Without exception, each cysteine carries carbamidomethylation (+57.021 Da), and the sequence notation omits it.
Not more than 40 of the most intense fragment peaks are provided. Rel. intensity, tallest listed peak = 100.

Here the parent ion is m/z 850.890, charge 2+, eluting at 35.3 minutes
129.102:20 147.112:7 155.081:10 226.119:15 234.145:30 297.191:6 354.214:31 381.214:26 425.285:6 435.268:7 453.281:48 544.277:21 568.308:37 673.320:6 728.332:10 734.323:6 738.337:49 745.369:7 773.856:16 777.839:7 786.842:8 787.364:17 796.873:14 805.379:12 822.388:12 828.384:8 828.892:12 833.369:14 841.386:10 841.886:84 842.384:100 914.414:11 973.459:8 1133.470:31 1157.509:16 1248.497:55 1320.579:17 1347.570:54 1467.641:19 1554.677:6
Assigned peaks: 147.112 y1 +K, 234.145 y2 +S, 381.214 y3 +F, 544.277 y4 +Y, 673.320 y5 +E, 787.364 y6 +N, 973.459 y7 +W, 1133.470 y8 +C, 1248.497 y9 +D, 1347.570 y10 +V, 738.337 y11 2+ +K, 773.856 y12 2+ +A, 822.388 y13 2+ +P, 155.081 b2 +GP, 226.119 b3 +A, 354.214 b4 +K, 453.281 b5 +V, 568.308 b6 +D, 728.332 b7 +C, 914.414 b8 +W, 1157.509 b10 +NE, 1320.579 b11 +Y, 1467.641 b12 +F, 734.323 b12 2+, 1554.677 b13 +S, 777.839 b13 2+, 129.102 y1-H2O, 435.268 b5-H2O, 425.285 a5, 841.886 prec-H2O 2+, 842.384 prec-NH3 2+, 297.191 internal PAK
Putative peptide: GPAKVDCWNEYFSK (prob. 99%)
Formula: C77H109N19O23S; Monoisotopic mass: 1699.7664 Da; Bond coverage: 13 of 13; Precursor neutral mass: 1699.765 Da; Order not shown by the fragments: none

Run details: Sample conditions: run type: standard. Fragmentation method: HCD. No biological sample was used; the peptides were synthesised.